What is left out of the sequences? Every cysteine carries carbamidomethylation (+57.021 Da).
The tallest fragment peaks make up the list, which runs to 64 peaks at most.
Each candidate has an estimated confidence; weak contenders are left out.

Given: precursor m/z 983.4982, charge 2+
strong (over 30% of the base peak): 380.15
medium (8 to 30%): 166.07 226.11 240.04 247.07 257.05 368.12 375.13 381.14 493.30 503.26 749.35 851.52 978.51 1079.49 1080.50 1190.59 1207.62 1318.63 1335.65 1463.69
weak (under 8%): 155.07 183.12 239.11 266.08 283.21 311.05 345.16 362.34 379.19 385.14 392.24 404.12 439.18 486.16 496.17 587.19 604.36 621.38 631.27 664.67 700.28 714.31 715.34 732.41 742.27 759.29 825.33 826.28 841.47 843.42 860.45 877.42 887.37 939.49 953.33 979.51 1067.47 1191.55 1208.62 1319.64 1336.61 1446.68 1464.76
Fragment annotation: 155.07: y1; 283.21: y2; 380.15: y3; 493.30: y4; 621.38: y5; 749.35: y6; 877.42: y7; 978.51: y8; 1079.49: y9; 1207.62: y10; 1335.65: y11; 1463.69: y12; 247.07: b2; 375.13: b3; 503.26: b4; 631.27: b5; 759.29: b6; 887.37: b7; 266.08: y2-NH3; 1190.59: y10-NH3; 1318.63: y11-NH3; 1446.68: y12-NH3; 851.52: y14-H2O++; 486.16: b4-NH3; 742.27: b6-NH3; 381.14: y3 isotope; 979.51: y8 isotope; 1080.50: y9 isotope; 1191.55: y10-NH3 isotope; 1208.62: y10 isotope; 1319.64: y11-NH3 isotope; 1336.61: y11 isotope; 1464.76: y12 isotope
Top hit: VM[Oxidation]QQQQQTTQQQLPQK[Label:13C(6)15N(2)]
Confidence in the match: 99%
Modified residues: oxidation on M2 and a heavy SILAC label on K16; Monoisotopic mass: 1964.9829 Da; Precursor mass error: -0.5 ppm; Cleavages seen: 14 of 15; Protein: Splicing factor 3A subunit 1 (SF3A1, Q15459); Residues: 116-131

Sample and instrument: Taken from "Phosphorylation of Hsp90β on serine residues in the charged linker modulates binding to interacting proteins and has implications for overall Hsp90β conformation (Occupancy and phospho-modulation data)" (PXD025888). Sample: Homo sapiens. What were the spectra measured on? Orbitrap Fusion. Fragment masses are of low resolution, good to about 0.5 m/z.